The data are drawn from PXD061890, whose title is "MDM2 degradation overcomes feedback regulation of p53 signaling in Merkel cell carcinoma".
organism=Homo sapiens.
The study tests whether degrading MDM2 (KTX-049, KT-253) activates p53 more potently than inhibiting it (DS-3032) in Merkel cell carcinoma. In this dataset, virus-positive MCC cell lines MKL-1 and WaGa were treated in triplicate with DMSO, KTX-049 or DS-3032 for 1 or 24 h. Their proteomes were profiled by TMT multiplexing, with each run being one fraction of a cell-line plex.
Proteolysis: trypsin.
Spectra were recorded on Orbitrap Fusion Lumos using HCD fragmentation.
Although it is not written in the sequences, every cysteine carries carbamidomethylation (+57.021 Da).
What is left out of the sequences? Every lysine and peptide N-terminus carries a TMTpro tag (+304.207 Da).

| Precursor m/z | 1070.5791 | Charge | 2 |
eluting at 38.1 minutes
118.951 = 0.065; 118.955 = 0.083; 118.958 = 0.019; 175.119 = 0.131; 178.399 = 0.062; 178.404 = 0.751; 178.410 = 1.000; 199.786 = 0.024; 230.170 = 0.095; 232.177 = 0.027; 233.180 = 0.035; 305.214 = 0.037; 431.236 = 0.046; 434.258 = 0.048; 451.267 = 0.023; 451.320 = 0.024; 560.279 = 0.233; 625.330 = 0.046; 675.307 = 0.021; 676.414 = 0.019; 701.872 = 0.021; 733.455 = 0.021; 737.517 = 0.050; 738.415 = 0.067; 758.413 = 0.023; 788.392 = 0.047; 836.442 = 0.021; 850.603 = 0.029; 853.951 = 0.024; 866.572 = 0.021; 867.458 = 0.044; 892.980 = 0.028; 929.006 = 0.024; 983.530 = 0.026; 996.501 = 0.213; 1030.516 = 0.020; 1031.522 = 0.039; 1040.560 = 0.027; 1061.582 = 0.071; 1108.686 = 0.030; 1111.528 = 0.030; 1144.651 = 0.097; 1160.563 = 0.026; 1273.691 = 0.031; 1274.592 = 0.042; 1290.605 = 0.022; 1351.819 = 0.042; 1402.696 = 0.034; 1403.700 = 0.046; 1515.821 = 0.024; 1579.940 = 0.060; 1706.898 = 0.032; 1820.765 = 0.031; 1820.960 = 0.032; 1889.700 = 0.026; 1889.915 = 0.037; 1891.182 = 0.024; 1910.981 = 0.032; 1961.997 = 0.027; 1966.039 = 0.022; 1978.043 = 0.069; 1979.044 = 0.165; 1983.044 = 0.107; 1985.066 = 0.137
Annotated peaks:
m/z 996.50: y8
m/z 175.12: y1
m/z 1144.65: b4
m/z 738.42: y6
m/z 434.26: b1
m/z 625.33: y5
m/z 867.46: y7
m/z 1274.59: y10
m/z 305.21: whole tag
m/z 1706.90: y11
m/z 1273.69: b5
m/z 1111.53: y9
m/z 892.98: b10-H2O²⁺
m/z 853.95: y11²⁺
m/z 1515.82: b7
m/z 451.27: y3
m/z 758.41: b7²⁺
m/z 1966.04: b11
m/z 701.87: b6²⁺
m/z 836.44: b9-H2O²⁺
Candidate sequences:
1) EKYDEEISSLYR (very high)
Modifications: only the fixed ones
Formula: C83[13C]14H152N18[15N]4O31
Monoisotopic mass: 2139.1345 Da
Precursor mass error: +4.3 ppm
Matched intensity: 21%
Bond coverage: 9 of 11
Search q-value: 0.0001
Observed mass: 2139.144 Da